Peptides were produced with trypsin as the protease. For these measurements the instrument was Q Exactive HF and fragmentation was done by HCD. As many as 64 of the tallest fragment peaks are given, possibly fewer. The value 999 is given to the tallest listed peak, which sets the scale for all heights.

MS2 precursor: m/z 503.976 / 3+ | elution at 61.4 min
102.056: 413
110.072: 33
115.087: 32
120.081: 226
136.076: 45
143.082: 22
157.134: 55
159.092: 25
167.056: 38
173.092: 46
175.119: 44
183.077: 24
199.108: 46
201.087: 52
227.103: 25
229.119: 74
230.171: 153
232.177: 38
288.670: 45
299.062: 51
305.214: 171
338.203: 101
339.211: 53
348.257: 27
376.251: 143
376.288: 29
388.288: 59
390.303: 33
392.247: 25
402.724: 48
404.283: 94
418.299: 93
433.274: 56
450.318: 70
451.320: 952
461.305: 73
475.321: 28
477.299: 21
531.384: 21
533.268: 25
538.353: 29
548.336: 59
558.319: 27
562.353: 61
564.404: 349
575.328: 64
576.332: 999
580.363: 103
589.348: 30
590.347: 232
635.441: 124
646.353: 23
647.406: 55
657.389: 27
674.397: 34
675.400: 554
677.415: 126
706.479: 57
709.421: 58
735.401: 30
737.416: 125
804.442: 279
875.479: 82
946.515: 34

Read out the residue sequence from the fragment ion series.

In neutral form, the 3+ precursor at m/z 503.976 has a mass of 1508.906 Da.

Starting from water plus a proton (19.018), the y series reads from the C-terminus:
y1 451.320: +432.302 = K(+304.21)
y2 564.404: +113.084 = L/I
y3 635.441: +71.037 = A
y4 706.479: +71.038 = A
From the final y ion to the whole peptide (MH+): 803.43 = unidentified residues

Starting from a proton (1.007), the b series reads from the N-terminus:
b1 376.251: +375.244 = A with the terminal +304.21
b3 576.332: +200.081 = tentatively A + E, order unknown
b4 675.400: +99.068 = V
b5 804.442: +129.042 = E
b6 875.479: +71.037 = A
b7 946.515: +71.036 = A
The last b ion falls 545.39 short of MH+ minus water, which corresponds to tentatively K(+304.21) + L/I, order unknown

Together the steps give [+304.2071]-A(200.081 Da)VEAALK[+304.2071], with each open stretch written as its mass. Mass does not tell L from I, so L stands for either.

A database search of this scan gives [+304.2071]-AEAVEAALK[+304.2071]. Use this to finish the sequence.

200.081 Da is EA, whose residues add up to 200.080.
Calculated mass 1508.906 Da; observed 1508.906 Da.

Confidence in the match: confident, 99%
Labelled peaks:
  102.056 immonium E
  115.087 int(AA-CO)
  143.082 int(AA)
  173.092 int(EA-CO)
  183.077 int(EA-H2O)
  201.087 int(EA)
  229.119 int(VE)
  305.214 intact tag
  348.257 a1
  376.251 b1
  451.320 y1
  477.299 a2
  548.336 a3
  558.319 b3-H2O
  564.404 y2
  576.332 b3
  635.441 y3
  647.406 a4
  657.389 b4-H2O
  675.400 b4
  706.479 y4
  804.442 b5
  875.479 b6
  946.515 b7